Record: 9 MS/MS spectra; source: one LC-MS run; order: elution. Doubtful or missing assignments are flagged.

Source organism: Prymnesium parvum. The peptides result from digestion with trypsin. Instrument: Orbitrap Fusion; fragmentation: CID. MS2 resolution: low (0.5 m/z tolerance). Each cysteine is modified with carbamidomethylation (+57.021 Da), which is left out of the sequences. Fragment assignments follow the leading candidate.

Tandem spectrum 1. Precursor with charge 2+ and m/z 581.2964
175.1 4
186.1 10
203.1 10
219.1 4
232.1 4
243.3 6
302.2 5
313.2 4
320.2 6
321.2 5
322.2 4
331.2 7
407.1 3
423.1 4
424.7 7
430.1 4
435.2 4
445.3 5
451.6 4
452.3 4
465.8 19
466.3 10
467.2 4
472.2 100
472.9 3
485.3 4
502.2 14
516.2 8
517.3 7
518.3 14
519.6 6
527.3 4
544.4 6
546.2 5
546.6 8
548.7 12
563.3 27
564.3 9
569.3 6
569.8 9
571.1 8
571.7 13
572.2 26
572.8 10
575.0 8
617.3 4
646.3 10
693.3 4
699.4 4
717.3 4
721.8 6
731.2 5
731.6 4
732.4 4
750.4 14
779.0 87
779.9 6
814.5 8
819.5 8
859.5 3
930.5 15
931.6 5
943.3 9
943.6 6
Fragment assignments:
| m/z | ion |
|---|---|
| 518.3 | y4 |
| 617.3 | y5 +V |
| 859.5 | y7 +QN |
| 930.5 | y8 +A |
| 465.8 | y8^2 |
| 302.2 | b3 +MVA |
| 430.1 | b4 +Q |
| 544.4 | b5 +N |
| 943.3 | b8 +VYH |
| 472.2 | b8^2 |
| 527.3 | b5-NH3 |
| 203.1 | a2 |
| 571.7 | precursor-H2O^2 |
| 931.6 | y8 13C |
Candidates:
1. MVAQNVYHAK picked at isotope +1 (0.99)
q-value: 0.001
Residues the ladder does not order: M1-V2, Y7-H8, A9-K10

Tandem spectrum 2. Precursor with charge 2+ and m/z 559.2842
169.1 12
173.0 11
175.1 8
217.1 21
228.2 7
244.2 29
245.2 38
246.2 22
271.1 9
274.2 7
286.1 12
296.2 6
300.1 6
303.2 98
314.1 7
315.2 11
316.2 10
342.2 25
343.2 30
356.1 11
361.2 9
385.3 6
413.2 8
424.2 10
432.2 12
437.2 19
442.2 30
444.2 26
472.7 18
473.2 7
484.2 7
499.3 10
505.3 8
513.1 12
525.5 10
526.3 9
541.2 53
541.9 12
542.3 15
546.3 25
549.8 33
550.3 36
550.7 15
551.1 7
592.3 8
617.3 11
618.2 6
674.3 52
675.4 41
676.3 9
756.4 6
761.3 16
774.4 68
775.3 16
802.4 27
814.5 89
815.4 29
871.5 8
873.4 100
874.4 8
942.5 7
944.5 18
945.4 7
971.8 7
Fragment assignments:
| m/z | ion |
|---|---|
| 175.1 | y1 +R |
| 246.2 | y2 +A |
| 361.2 | y3 +D |
| 432.2 | y4 +A |
| 774.4 | y7 +VNE |
| 873.4 | y8 +V |
| 437.2 | y8^2 |
| 944.5 | y9 +A |
| 472.7 | y9^2 |
| 173.0 | b2 +TA |
| 244.2 | b3 +A |
| 343.2 | b4 +V |
| 442.2 | b5 +V |
| 871.5 | b9 |
| 942.5 | b10 +A |
| 228.2 | y2-H2O |
| 424.2 | b5-H2O |
| 315.2 | a4 |
| 549.8 | precursor-H2O^2 |
| 775.3 | y7 13C |
| 874.4 | y8 13C |
| 945.4 | y9 13C |
Candidates:
1. TAAVVNEADAR picked at isotope +1 (0.99)
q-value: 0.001
Residues the ladder does not order: T1-A2, N6-E7

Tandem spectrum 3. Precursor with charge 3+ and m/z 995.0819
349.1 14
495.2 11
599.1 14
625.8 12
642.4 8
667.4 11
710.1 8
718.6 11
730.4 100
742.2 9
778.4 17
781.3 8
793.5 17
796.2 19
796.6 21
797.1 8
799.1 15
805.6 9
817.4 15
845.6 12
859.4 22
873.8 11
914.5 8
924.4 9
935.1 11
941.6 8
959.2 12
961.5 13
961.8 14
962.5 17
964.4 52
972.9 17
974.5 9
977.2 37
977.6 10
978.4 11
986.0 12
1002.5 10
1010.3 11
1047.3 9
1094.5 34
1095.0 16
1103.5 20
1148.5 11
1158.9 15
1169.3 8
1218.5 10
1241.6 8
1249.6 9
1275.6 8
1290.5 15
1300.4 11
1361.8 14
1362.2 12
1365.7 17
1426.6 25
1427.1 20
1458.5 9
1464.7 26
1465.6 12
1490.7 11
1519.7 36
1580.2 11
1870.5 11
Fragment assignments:
| m/z | ion |
|---|---|
| 730.4 | y6 |
| 859.4 | y7 +E |
| 1103.5 | y9 +DE |
| 1218.5 | y10 +D |
| 1275.6 | y11 +G |
| 1519.7 | y13 +DE |
| 924.4 | y16^2 +NDV |
| 1094.5 | y20^2 |
| 1158.9 | y21^2 +E |
| 1300.4 | y24^2 +PAD |
| 667.4 | b6 |
| 796.6 | b7 +E |
| 964.4 | b9 +PA |
| 625.8 | b12^2 +GDN |
| 1365.7 | b13 +D |
| 1464.7 | b14 +V |
| 1362.2 | b25^2 |
| 1426.6 | b26^2 +E |
| 972.9 | y17-H2O^2 |
| 778.4 | b7-H2O |
| 1465.6 | b14 13C |
Candidates:
1. (+27.99)-LNKPADEPAGDNDVDEGDDEEPEKDEL (0.80)
2. anything else (0.20)

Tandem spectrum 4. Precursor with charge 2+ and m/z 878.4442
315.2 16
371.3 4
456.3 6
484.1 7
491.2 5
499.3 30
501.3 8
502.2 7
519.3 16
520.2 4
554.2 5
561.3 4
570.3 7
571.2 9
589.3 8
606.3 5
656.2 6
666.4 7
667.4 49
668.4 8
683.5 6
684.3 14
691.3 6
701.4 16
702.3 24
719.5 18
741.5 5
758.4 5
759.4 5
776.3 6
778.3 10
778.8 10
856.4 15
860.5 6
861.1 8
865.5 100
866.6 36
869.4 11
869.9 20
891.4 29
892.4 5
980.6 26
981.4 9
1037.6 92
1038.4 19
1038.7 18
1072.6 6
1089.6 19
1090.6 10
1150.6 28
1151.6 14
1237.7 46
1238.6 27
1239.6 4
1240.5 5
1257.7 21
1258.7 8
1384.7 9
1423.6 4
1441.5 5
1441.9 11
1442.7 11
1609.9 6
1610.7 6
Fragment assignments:
| m/z | ion |
|---|---|
| 315.2 | y3 +PAK |
| 499.3 | y5 +P(+15.99)A |
| 570.3 | y6 +A |
| 667.4 | y7 +P |
| 865.5 | y9 +PT |
| 980.6 | y10 +D |
| 1037.6 | y11 +G |
| 1150.6 | y12 +L |
| 1237.7 | y13 +S |
| 1384.7 | y14 +F |
| 778.3 | y16^2 +GN |
| 519.3 | b5 |
| 606.3 | b6 +S |
| 719.5 | b7 +L |
| 776.3 | b8 +G |
| 891.4 | b9 +D |
| 1089.6 | b11 +PT |
| 1257.7 | b13 +PA |
| 1441.9 | b15 +P(+15.99)A |
| 1609.9 | b17 +PA |
| 501.3 | b5-H2O |
| 589.3 | b6-NH3 |
| 701.4 | b7-H2O |
| 702.3 | b7-NH3 |
| 758.4 | b8-H2O |
| 759.4 | b8-NH3 |
| 1072.6 | b11-NH3 |
| 1240.5 | b13-NH3 |
| 1423.6 | b15-H2O |
| 491.2 | a5 |
| 691.3 | a7 |
| 869.4 | precursor-H2O^2 |
| 520.2 | b5 13C |
| 668.4 | y7 13C |
| 866.6 | y9 13C |
| 892.4 | b9 13C |
| 981.4 | y10 13C |
| 1038.4 | y11 13C |
| 1090.6 | b11 13C |
| 1151.6 | y12 13C |
| 1238.6 | y13 13C |
| 1258.7 | b13 13C |
| 1442.7 | b15 13C |
Candidates:
1. SLGNFSLGDPTPAP(+15.99)APAK (0.70)
2. anything else (0.30)

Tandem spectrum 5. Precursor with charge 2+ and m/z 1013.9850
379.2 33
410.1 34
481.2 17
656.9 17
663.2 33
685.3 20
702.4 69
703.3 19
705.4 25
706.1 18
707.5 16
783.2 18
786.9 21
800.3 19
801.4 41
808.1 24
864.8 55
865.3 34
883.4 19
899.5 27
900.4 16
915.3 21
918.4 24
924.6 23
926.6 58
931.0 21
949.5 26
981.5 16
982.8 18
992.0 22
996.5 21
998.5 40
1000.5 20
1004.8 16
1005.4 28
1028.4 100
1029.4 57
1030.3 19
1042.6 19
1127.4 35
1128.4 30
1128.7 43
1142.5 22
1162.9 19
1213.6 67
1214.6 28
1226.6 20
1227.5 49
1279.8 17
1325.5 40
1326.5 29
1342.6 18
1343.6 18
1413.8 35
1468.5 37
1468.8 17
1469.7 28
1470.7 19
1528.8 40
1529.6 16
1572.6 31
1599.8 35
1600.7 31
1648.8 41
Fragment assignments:
| m/z | ion |
|---|---|
| 379.2 | y3 +TMK |
| 702.4 | y6 +PII |
| 926.6 | y8 +SH |
| 1142.5 | y10 +TD |
| 1213.6 | y11 +A |
| 1342.6 | y12 +E |
| 1413.8 | y13 +A |
| 707.5 | y13^2 |
| 1528.8 | y14 +D |
| 1599.8 | y15 +A |
| 685.3 | b7 |
| 1325.5 | b13 |
| 1648.8 | b16 +PII |
| 481.2 | b5-H2O |
| 703.3 | y6 13C |
| 1214.6 | y11 13C |
| 1326.5 | b13 13C |
| 1343.6 | y12 13C |
| 1529.6 | y14 13C |
| 1600.7 | y15 13C |
Candidates:
1. (+27.99)-QGTIADAEATDSHPIITMK (0.70)
2. anything else (0.30)

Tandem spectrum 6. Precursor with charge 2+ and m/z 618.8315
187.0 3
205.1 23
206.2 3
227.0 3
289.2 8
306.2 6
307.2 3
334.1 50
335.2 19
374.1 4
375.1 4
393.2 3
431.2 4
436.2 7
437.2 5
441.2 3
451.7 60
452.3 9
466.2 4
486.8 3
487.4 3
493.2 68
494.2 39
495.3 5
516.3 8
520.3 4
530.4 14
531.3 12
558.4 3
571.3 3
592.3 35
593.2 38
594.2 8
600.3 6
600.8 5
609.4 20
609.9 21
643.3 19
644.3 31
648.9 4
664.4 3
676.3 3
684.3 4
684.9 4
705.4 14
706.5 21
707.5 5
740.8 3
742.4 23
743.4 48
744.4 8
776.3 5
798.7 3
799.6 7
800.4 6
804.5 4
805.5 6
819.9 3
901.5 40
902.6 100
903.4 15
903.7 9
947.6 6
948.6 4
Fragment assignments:
| m/z | ion |
|---|---|
| 289.2 | y2 +NR |
| 436.2 | y3 +F |
| 493.2 | y4 +G |
| 592.3 | y5 +V |
| 705.4 | y6 +I |
| 804.5 | y7 +V |
| 901.5 | y8 +P |
| 451.7 | y8^2 |
| 205.1 | b2 +FG |
| 334.1 | b3 +E |
| 431.2 | b4 +P |
| 530.4 | b5 +V |
| 643.3 | b6 +I |
| 742.4 | b7 +V |
| 799.6 | b8 +G |
| 187.0 | b2-H2O |
| 306.2 | a3 |
Candidates:
1. FGEPVIVGFNR picked at isotope +2 (0.98)
Residues the ladder does not order: F1-G2, N10-R11

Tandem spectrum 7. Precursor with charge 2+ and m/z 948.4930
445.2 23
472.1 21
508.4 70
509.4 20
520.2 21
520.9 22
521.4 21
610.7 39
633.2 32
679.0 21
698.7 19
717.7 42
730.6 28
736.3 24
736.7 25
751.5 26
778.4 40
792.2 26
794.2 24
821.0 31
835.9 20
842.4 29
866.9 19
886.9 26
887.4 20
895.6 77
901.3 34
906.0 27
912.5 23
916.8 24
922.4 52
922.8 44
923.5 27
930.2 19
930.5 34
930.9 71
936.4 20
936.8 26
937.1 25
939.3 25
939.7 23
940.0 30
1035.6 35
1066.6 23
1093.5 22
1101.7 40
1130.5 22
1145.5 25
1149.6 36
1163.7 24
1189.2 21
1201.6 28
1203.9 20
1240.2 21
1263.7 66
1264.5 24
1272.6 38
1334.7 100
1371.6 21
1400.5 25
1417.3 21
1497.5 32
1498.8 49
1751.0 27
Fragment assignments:
| m/z | ion |
|---|---|
| 508.4 | y4 |
| 751.5 | y7 +SGV |
| 922.4 | y9 +GN |
| 1035.6 | y10 +L |
| 1149.6 | y11 +N |
| 1263.7 | y12 +N |
| 1334.7 | y13 +A |
| 633.2 | b6 |
| 1145.5 | b11 |
| 1272.6 | b13-NH3 |
| 1371.6 | b14-NH3 |
| 939.7 | precursor-H2O^2 |
| 509.4 | y4 13C |
Candidates:
1. LN(+0.98)GIYANNLGNSGVTFIK (0.70)
2. anything else (0.30)

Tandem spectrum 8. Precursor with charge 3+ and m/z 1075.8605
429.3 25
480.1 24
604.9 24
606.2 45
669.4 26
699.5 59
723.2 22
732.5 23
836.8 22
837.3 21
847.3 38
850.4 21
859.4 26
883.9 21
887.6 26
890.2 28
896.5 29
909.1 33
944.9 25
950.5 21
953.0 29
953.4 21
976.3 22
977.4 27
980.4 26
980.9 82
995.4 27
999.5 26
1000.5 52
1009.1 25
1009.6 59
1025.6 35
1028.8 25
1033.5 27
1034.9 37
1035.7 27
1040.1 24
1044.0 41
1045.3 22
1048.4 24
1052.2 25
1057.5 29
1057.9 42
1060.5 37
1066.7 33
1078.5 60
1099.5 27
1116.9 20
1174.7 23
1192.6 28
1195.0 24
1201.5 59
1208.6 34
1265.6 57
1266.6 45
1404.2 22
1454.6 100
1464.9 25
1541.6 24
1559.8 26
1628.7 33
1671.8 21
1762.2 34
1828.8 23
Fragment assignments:
| m/z | ion |
|---|---|
| 606.2 | y6 |
| 980.4 | y10 |
| 1208.6 | y12 +MP |
| 604.9 | y12^2 |
| 1265.6 | y13 +G |
| 1464.9 | y15 +QA |
| 953.0 | y19^2 |
| 1066.7 | y21^2 +VQ |
| 1195.0 | y23^2 +EQ |
| 480.1 | b5 |
| 1192.6 | b11 |
| 944.9 | b17^2 |
| 980.9 | b18^2 +A |
| 1009.1 | b19^2 +G |
| 1404.2 | b27^2 |
| 1174.7 | b11-H2O |
| 1559.8 | b14-NH3 |
| 1671.8 | b15-H2O |
| 1266.6 | y13 13C |
Candidates:
1. ITAPPEQVEQVQQQLAQAGMPASSESTATAR picked at isotope +1 (0.90)
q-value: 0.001
Residues the ladder does not order: I1-P5, E6-V8, E9-Q10, Q13-A16, M20-P21, A22-E25, S26-T27, A28-R31

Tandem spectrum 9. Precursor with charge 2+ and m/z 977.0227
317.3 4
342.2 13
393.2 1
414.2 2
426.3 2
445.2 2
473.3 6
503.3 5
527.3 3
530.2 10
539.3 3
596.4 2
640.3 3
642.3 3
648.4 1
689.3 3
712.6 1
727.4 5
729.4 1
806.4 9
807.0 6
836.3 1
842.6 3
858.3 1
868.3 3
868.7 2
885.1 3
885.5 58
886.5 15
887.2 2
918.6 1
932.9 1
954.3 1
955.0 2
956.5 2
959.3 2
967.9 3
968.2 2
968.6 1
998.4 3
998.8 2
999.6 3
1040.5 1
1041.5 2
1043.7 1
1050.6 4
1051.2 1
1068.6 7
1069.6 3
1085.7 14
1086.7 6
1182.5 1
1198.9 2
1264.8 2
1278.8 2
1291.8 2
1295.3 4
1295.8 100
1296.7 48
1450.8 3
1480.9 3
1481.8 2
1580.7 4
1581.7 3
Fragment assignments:
| m/z | ion |
|---|---|
| 503.3 | y5 |
| 689.3 | y7 +GE |
| 885.5 | y9 +PV |
| 998.4 | y10 +I |
| 1085.7 | y11 +S |
| 1295.8 | y13 +PI |
| 1480.9 | y15 +GK |
| 806.4 | y16^2 +M |
| 342.2 | b3 +(+27.99)-VVD |
| 473.3 | b4 +M |
| 530.2 | b5 +G |
| 1264.8 | b12 |
| 1450.8 | b14 +GE |
| 640.3 | b6-H2O |
| 1050.6 | b10-H2O |
| 445.2 | a4 |
| 727.4 | a7 |
| 886.5 | y9 13C |
| 1086.7 | y11 13C |
| 1296.7 | y13 13C |
| 1481.8 | y15 13C |
Candidates:
1. (+27.99)-VVDMGKPISIPVGEGTLGR (0.85)
2. anything else (0.15)
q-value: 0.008
Residues the ladder does not order: V1-D3, P7-I8, P11-V12, G13-E14, G15-R19